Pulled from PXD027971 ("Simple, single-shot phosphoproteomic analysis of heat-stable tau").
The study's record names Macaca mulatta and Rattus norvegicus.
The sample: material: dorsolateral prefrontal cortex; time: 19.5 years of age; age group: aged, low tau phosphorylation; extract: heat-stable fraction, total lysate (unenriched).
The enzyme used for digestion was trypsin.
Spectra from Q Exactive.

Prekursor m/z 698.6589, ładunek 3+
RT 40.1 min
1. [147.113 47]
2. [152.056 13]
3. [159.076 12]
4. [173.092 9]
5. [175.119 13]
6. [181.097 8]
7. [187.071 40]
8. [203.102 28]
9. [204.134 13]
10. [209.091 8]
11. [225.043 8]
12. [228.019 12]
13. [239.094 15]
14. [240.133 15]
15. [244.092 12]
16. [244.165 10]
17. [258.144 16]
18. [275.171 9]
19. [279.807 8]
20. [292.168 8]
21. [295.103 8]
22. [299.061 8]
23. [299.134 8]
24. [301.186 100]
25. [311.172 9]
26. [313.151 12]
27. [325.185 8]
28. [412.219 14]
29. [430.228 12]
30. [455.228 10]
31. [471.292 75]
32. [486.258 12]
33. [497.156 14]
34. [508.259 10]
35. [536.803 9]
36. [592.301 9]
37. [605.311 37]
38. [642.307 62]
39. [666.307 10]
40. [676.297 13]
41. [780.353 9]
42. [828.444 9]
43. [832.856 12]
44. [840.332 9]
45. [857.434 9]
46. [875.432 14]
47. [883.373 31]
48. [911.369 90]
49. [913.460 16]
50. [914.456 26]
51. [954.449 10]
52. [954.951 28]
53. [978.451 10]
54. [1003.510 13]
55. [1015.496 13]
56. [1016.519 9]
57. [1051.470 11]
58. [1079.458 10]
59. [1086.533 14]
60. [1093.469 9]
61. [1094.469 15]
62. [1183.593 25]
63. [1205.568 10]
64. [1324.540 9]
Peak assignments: 147.113: y1, 204.134: y2, 301.186: y3, 430.228: y4, 642.307: y6, 857.434: y8, 914.456: y9, 1015.496: y10, 508.259: y10++, 1086.533: y11, 1183.593: y12, 592.301: y12++, 954.449: y20++, 187.071: b2, 244.092: b3, 840.332: b9, 911.369: b10, 1079.458: b12, 412.219: y4-H2O, 159.076: a2, 883.373: a10, 1051.470: a12, 173.092: internal TA, 203.102: internal TT, 240.133: internal AAP, 311.172: internal AAPA
Sequence: GEGTTATEAAPATGSKPDEPGK and a sodium ion in place of a proton (+21.982 Da), position not fixed by the fragments
Confidence in the match: good, 90%
Not ruled out: n/a
Protein: Neuromodulin (EGK_11312, G7MKD0) | Taxon: Macaca mulatta